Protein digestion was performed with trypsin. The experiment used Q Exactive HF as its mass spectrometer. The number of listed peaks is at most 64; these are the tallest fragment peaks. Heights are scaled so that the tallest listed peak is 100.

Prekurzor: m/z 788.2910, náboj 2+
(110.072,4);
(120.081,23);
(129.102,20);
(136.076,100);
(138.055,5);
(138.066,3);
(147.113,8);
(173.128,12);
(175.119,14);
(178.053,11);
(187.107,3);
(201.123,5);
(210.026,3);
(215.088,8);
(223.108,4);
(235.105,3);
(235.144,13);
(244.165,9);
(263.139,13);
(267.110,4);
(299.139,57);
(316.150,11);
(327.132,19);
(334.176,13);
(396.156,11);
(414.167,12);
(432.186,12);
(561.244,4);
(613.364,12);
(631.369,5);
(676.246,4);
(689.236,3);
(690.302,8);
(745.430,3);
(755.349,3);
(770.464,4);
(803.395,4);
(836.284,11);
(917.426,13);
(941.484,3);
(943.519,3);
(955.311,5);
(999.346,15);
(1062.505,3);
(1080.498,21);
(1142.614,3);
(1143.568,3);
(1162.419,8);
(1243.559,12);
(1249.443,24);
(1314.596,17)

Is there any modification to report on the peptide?
Yes, this peptide carries carbamidomethylation on C6.

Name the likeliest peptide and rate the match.
YYSYYC(+57.02)DEHFE
Est. probability: 99%
Other contenders: none found

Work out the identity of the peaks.
110.07: imm. H; 120.08: imm. F; 136.08: imm. Y; 267.11: internal EH; 299.14: a2; 327.13: b2; 396.16: b3-H2O; 414.17: b3; 432.19: y3; 836.28: y6; 999.35: y7; 1162.42: y8; 1249.44: y9

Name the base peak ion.
The peak at m/z 136.076 belongs to imm. Y, i.e. the immonium ion of tyrosine.

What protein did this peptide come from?
Complement factor H-related protein 3 (CFHR3, Q02985), residues 50 to 60 (not unique: other genes encoding it, 1).

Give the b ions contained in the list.
b2 and b3.

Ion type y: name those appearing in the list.
y3, y6, y7, y8 and y9.